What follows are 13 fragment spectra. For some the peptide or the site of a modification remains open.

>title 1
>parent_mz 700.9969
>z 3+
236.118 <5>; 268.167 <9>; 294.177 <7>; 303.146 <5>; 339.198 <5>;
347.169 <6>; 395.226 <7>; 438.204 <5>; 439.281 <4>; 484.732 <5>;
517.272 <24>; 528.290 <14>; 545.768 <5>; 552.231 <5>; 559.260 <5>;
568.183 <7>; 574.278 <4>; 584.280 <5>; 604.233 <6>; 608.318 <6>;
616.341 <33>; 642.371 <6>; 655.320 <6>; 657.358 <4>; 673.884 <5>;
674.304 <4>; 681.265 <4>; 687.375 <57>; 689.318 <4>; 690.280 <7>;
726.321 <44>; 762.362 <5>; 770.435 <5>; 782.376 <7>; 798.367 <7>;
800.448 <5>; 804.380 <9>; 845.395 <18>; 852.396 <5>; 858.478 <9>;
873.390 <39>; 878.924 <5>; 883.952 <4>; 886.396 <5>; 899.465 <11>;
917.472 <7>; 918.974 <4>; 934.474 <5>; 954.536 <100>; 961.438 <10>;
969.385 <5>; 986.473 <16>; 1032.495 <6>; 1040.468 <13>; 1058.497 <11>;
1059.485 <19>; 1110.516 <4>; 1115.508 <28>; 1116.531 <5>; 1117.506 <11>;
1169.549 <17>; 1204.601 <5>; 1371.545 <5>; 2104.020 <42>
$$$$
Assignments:
int. IGP	268.167
b3	294.177
b4	395.226
y4	528.290
b7	726.321
a8	845.395
b8	873.390
y7	961.438
b9	986.473
y9	1115.508
Match: PPVTC[+57.0215]GNFIGPC[+57.0215]C[+57.0215]LPHFK
Certainty: fairly high
Modified residues: carbamidomethylation on C5, carbamidomethylation on C12 and carbamidomethylation on C13
Peptide ends: one end was not made by the enzyme

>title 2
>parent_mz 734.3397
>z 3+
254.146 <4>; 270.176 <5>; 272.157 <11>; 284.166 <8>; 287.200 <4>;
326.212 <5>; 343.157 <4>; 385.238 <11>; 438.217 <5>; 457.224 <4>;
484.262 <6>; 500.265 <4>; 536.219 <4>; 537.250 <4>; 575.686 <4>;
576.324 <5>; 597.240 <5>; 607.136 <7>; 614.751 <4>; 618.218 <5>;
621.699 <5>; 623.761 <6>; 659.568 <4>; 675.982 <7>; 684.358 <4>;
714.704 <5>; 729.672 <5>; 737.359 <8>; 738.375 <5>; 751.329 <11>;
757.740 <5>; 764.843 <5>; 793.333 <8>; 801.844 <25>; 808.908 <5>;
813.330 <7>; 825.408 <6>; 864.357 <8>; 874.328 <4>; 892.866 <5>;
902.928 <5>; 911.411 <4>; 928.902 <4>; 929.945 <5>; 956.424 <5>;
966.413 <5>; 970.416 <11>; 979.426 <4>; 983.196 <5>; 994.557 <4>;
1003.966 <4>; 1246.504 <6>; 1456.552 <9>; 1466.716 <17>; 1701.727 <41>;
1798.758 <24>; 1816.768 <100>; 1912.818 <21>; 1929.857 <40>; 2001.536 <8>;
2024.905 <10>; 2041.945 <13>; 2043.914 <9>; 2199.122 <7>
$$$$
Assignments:
b3-H2O	254.146
b3	272.157
int. VEN	343.157
b4	385.238
b5	500.265
y10-H2O^2+	614.751
y10^2+	623.761
y13-NH3^2+	793.333
y13^2+	801.844
b8-NH3	825.408
y16-H2O^2+	956.424
y8-H2O	970.416
y10	1246.504
y14	1701.727
y15-H2O	1798.758
y15	1816.768
y16-NH3	1912.818
y16	1929.857
y17-H2O	2024.905
Match: SALIDVENIEEHN[+0.9840]AEDHHK
Certainty: very low

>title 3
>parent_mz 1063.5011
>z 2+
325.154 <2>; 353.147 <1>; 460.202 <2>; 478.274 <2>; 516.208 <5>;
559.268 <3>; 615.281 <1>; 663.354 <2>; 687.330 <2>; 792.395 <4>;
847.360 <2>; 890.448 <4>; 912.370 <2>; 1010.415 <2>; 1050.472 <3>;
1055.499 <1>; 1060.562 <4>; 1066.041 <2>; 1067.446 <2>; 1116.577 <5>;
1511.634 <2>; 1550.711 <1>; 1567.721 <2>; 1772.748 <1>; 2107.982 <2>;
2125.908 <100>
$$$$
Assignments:
b5	460.202
y4	478.274
b6	559.268
y6	663.354
b7	687.330
y7	792.395
b8	847.360
b9	1010.415
b10	1067.446
y11	1116.577
y14-NH3	1550.711
y14	1567.721
Match: VDTSGVQC[+57.0215]YGPGIEGQGVFR
Certainty: fairly high
Modified residues: carbamidomethylation on C8
Peptide ends: one end was not made by the enzyme

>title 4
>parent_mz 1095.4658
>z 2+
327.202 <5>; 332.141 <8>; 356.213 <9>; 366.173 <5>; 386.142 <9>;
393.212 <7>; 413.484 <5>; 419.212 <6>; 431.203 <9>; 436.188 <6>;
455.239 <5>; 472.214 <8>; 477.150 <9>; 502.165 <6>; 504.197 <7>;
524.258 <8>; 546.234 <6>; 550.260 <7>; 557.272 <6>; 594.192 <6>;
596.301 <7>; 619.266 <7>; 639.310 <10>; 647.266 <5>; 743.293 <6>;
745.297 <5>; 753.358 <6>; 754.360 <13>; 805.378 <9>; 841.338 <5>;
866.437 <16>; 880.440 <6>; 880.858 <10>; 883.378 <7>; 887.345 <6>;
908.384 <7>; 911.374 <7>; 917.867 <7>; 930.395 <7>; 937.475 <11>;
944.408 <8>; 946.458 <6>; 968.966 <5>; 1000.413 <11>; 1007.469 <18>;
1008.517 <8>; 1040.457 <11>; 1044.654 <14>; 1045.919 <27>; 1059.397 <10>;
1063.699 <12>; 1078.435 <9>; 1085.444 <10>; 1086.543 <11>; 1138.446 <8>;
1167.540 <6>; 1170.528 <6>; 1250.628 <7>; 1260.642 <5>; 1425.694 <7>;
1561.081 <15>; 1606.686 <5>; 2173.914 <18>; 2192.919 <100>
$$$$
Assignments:
a6	619.266
y5	639.310
b6	647.266
b7-H2O	743.293
y6	753.358
y7	866.437
y15^2+	880.858
b8	908.384
y8	937.475
y18^2+	1045.919
b10	1138.446
y10	1167.540
Match: VC[+57.0215]GLC[+57.0215]GNFDDN[+0.9840]AINDFTTR
Certainty: high
Modified residues: carbamidomethylation on C2, carbamidomethylation on C5 and deamidation on N11

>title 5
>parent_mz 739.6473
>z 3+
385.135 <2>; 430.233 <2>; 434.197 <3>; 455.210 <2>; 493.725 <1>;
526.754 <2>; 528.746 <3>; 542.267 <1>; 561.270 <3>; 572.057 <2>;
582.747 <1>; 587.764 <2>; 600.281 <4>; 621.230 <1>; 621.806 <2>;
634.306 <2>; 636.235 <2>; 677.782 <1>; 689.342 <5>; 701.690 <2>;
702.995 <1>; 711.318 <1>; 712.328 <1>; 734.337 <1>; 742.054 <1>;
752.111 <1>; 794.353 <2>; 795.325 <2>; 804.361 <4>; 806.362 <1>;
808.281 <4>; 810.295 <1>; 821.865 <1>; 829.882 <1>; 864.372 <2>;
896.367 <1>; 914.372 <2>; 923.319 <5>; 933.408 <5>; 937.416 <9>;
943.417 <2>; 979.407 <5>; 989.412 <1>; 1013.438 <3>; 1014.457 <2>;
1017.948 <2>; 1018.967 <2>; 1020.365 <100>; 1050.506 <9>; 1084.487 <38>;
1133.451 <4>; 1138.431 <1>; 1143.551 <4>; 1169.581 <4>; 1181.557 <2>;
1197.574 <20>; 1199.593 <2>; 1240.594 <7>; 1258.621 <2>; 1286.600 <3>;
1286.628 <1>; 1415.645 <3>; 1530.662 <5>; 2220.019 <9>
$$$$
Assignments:
int. PN[+0.9840]GD	385.135
y5	636.235
y7	808.281
b8-H2O	896.367
b8	914.372
y8	923.319
b9	1013.438
y9	1020.365
b10	1084.487
y10	1133.451
b11	1197.574
Match: FPSLHGDC[+57.0215]VALPN[+0.9840]GDDGEC[+57.0215]R
Certainty: fairly high
Modified residues: carbamidomethylation on C8, deamidation on N13 and carbamidomethylation on C19

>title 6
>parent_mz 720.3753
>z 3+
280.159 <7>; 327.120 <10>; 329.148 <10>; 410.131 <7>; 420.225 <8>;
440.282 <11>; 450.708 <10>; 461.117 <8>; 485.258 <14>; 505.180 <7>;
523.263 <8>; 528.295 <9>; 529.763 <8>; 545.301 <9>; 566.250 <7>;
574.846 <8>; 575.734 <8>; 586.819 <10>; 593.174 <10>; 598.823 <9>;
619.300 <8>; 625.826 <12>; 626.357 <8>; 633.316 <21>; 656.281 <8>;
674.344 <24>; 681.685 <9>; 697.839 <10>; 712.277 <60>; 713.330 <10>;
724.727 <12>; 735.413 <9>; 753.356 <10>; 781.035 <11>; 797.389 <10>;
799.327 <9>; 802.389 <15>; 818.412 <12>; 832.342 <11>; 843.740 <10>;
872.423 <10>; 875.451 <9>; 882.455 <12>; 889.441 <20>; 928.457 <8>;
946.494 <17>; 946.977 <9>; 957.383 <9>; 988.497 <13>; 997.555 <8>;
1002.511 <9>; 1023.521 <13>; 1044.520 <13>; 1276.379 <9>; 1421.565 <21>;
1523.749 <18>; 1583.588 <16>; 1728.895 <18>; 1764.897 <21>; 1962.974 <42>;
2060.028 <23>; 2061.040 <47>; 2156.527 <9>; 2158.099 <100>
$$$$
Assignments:
y4	545.301
y10^2+	586.819
y5	674.344
y12^2+	697.839
y13-NH3^2+	753.356
y14^2+	818.412
y7-NH3	872.423
y15^2+	882.455
y7	889.441
y16^2+	946.494
y8	1002.511
b10	1044.520
y17	1962.974
y18	2060.028
y18 M+1	2061.040
Match: VPAQQLQEAGILSQEELQR + a sodium ion in place of a proton (+21.982 Da) (site open)
Certainty: fairly high

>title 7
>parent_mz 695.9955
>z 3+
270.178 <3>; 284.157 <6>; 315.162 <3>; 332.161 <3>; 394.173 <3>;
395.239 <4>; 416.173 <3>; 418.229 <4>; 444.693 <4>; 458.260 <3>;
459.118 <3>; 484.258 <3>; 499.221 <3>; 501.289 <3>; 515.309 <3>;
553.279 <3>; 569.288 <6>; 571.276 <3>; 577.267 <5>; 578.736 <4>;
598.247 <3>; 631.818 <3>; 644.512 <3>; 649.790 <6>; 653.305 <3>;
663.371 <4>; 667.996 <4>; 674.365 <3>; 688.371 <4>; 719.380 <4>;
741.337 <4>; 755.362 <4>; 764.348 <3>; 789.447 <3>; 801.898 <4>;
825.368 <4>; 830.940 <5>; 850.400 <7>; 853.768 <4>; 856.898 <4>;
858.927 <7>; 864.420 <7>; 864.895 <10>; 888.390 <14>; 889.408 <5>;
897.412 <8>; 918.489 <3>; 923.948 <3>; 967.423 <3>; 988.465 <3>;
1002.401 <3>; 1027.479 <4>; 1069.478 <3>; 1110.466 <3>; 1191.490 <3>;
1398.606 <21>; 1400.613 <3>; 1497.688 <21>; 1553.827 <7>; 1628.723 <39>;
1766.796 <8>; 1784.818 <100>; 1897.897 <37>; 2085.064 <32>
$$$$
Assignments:
b3-H2O	284.157
y4	418.229
y8^2+	444.693
b5	458.260
b7	688.371
y8	888.390
y13	1398.606
y14	1497.688
y15	1628.723
y17-H2O	1766.796
y17	1784.818
y18	1897.897
Match: STIGVMVTASHNPEEDN[+0.9840]GVK
Certainty: low

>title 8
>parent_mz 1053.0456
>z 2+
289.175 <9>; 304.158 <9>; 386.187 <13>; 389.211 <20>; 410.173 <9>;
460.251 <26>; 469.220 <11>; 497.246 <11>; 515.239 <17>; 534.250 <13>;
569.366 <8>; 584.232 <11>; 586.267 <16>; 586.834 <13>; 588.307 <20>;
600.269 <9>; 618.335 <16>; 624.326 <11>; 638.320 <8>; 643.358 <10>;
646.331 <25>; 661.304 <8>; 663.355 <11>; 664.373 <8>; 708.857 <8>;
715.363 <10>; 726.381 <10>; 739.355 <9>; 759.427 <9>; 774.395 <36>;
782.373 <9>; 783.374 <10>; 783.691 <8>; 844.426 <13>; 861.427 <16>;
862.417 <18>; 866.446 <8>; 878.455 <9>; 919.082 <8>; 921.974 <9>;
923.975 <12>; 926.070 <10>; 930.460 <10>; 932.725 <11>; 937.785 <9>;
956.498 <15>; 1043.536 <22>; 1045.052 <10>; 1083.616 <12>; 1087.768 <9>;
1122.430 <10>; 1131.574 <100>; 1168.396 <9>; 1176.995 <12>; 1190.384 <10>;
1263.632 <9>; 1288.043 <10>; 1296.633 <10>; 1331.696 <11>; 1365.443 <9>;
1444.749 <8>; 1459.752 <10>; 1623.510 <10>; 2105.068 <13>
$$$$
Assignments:
b3	389.211
b4	460.251
y5	588.307
a5	618.335
b5	646.331
b6	774.395
b7	861.427
b15^2+	878.455
b8-H2O	956.498
y10	1131.574
y12	1331.696
y13	1459.752
precursor	2105.068
Match: FIQAWQSLPEFGITHFIA
Certainty: fairly high
Modified residues: none
Peptide ends: one end was not made by the enzyme

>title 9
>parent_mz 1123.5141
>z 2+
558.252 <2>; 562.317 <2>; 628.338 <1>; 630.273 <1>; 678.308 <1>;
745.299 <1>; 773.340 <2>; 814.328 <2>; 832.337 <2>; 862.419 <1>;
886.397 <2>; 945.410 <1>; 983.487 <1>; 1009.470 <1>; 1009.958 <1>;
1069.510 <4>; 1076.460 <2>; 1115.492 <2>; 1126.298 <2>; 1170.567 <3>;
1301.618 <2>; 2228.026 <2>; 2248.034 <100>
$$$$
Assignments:
y5	562.317
b6	630.273
b7	745.299
b8-H2O	814.328
b8	832.337
b9	945.410
y19^2+	1009.470
y10	1069.510
b10	1076.460
y11	1170.567
y12	1301.618
Match: DLN[+0.9840]SQADSLMTSSAFDTSQVK
Certainty: medium
Alternatives: DLNSQ[+0.9840]ADSLMTSSAFDTSQVK, very low

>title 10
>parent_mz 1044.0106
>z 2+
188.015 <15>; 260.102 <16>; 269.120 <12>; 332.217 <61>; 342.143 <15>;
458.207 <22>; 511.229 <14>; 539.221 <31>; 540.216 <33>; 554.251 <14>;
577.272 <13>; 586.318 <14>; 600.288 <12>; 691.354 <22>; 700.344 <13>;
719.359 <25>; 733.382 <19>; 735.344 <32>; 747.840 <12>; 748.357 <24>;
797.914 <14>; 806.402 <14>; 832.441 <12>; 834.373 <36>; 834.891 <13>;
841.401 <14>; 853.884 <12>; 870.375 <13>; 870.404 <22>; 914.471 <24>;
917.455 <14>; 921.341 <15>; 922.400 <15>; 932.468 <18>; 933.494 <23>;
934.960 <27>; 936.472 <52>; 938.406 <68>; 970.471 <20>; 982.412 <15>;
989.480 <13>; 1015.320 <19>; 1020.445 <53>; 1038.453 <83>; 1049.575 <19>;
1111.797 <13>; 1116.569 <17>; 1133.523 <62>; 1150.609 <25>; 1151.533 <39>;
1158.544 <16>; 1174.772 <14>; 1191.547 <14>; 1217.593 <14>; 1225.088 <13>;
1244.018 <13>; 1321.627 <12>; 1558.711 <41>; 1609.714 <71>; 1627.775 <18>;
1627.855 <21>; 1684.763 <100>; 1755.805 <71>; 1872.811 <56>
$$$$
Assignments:
y3	332.217
a5	511.229
b5	539.221
y10	936.472
b10-H2O	1020.445
b10	1038.453
y11	1049.575
b11-H2O	1133.523
y12	1150.609
b11	1151.533
b16-H2O	1609.714
b17	1684.763
b18	1755.805
Match: YFGGNPDSVTIFGNSAGAISI
Certainty: fairly high
Modified residues: none
Peptide ends: one end was not made by the enzyme

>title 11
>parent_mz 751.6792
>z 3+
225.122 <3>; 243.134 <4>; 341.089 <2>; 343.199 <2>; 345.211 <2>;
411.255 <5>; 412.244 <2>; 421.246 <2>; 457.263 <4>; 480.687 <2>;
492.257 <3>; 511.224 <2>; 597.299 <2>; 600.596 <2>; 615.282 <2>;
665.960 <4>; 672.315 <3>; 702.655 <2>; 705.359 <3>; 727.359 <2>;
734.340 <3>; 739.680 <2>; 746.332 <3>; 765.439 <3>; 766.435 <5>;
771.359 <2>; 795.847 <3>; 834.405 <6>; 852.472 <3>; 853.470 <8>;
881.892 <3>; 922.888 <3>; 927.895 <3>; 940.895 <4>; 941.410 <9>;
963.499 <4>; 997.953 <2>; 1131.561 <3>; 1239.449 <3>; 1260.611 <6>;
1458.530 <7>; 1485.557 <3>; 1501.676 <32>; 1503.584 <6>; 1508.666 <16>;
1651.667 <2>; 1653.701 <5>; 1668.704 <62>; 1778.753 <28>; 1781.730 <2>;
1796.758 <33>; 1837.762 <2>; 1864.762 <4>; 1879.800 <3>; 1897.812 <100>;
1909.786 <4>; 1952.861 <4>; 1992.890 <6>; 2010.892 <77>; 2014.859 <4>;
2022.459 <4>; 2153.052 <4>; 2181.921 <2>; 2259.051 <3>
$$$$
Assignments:
b2-H2O	225.122
b2	243.134
int. LTQ	343.199
y3	345.211
b4	457.263
y6	705.359
y13-NH3^2+	746.332
y7	834.405
y16-NH3^2+	940.895
y13	1508.666
y14-NH3	1651.667
y14	1668.704
y15-H2O	1778.753
y15	1796.758
y16-H2O	1879.800
y16	1897.812
y17-H2O	1992.890
y17	2010.892
Match: EILTQC[+57.0215]C[+57.0215]AEADKESC[+57.0215]LTPK
Certainty: fairly high
Modified residues: carbamidomethylation on C6, carbamidomethylation on C7 and carbamidomethylation on C15
Peptide ends: one end was not made by the enzyme

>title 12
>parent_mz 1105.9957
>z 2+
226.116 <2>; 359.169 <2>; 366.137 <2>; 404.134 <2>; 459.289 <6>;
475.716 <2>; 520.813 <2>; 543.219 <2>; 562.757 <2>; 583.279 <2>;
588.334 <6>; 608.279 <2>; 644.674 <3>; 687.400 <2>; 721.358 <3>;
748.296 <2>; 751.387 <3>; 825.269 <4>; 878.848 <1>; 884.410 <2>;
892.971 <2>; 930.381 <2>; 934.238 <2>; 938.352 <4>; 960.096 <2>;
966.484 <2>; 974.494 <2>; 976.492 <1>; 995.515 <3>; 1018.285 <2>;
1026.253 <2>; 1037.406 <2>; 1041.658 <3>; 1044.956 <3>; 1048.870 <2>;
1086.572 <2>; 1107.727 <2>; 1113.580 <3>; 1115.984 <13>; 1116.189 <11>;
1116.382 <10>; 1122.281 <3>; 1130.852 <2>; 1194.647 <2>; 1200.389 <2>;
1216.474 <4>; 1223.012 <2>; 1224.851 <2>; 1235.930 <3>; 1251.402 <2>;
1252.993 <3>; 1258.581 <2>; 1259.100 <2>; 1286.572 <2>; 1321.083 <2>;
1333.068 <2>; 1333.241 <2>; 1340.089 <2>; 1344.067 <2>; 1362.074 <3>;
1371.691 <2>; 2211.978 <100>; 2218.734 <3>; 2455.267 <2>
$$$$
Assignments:
y4	459.289
y5	588.334
b7	825.269
b8	938.352
y8	995.515
Match: M[+15.9949]SNYDT[-18.0106]DLFMPYFEAIQK
Certainty: very low
Alternatives: M[+15.9949]SNYD[-18.0106]TDLFMPYFEAIQK, very low; M[+15.9949]SNYDTD[-18.0106]LFMPYFEAIQK, very low; M[+15.9949]S[-18.0106]NYDTDLFMPYFEAIQK, very low

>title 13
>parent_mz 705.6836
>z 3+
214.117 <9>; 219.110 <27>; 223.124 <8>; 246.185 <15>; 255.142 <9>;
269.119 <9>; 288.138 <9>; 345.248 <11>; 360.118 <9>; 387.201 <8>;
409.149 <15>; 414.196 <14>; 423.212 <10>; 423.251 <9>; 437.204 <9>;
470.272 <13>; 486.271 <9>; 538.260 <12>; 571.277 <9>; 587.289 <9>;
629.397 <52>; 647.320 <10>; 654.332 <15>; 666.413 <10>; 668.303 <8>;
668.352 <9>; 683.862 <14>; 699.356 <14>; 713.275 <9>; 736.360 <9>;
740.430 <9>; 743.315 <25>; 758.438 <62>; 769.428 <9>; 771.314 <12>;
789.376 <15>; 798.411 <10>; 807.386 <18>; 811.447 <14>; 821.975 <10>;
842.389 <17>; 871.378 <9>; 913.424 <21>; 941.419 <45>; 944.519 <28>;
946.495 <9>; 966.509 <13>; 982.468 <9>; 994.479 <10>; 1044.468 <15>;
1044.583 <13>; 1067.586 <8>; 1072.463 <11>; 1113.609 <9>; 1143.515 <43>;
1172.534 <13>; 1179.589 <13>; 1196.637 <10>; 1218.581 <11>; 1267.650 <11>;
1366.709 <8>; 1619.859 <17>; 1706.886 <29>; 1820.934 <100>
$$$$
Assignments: no assignments
Match: unknown

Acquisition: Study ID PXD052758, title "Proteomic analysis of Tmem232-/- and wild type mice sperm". The origin of the sample is Mus musculus. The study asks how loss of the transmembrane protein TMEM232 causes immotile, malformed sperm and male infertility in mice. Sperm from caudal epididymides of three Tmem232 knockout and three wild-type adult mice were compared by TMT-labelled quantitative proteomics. Sperm lysed in 8 M urea with protease inhibitors, sonicated, BCA-quantified, trypsin-digested, TMT-labelled; UPLC coupled to timsTOF Pro; MaxQuant search against UniProt mouse. The sample was digested using trypsin. The data come from timsTOF Pro. The software merged each recognised isotope cluster into one peak at charge 1.